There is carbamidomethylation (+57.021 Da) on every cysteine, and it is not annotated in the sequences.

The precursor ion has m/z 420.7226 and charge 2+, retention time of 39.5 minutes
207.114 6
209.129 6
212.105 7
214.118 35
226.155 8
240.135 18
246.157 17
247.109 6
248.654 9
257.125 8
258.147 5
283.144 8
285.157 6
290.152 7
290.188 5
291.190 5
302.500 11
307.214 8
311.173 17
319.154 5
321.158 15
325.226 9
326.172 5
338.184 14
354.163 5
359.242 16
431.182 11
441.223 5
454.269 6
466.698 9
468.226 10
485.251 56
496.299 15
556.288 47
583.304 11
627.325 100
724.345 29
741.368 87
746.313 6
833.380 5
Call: VNAAFYR
Estimated confidence: 0.99
Mods: none
Calculated monoisotopic mass: 839.4290 Da
Error: +2.0 ppm
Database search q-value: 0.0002
Species: Homo sapiens
Measured neutral mass: 839.431 Da
Fragment ions: 214.118 [b2]; 257.125 [internal NAA]; 285.157 [b3]; 290.152 [internal AAF]; 321.158 [y2-NH3]; 338.184 [y2]; 468.226 [y3-NH3]; 485.251 [y3]; 556.288 [y4]; 627.325 [y5]; 724.345 [y6-NH3]; 741.368 [y6]

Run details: The sample comes from Homo sapiens. enzyme=trypsin. The peptide ions were fragmented by HCD.